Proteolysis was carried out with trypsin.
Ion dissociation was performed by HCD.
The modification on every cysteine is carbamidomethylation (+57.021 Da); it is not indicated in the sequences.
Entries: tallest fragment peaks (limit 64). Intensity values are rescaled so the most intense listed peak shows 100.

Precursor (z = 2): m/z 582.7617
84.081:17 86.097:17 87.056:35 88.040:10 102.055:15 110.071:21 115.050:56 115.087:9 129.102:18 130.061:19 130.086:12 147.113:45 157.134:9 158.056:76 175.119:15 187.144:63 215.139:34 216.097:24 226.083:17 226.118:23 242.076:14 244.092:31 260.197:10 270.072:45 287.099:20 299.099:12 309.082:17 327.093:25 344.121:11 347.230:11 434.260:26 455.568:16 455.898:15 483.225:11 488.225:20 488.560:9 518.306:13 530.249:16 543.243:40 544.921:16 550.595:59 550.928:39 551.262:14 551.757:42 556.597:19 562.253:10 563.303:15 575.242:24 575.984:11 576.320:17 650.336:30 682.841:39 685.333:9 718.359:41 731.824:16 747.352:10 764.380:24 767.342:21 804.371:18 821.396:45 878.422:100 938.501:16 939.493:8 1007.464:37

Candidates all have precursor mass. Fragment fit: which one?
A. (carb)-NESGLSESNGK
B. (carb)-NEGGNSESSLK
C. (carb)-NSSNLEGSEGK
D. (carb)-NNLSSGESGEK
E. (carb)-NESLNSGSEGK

B

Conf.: 0.99
Peak labels: y1 (147.11), y2 (260.20), y3 (347.23), y4 (434.26), y5 (563.30), y6 (650.34), y7 (764.38), y8 (821.40), y9 (878.42), y10 (1007.46), b1 (158.06), b2 (287.10), b3 (344.12), y1-H2O (129.10), y1-NH3 (130.09), y7-NH3 (747.35), y8-NH3 (804.37), b2-NH3 (270.07), b3-NH3 (327.09), a1 (130.06), int(EGG-H2O) (226.08), int(EGG) (244.09), imm(K-NH3) (84.08), imm(L/I) (86.10), imm(N) (87.06), imm(E) (102.06)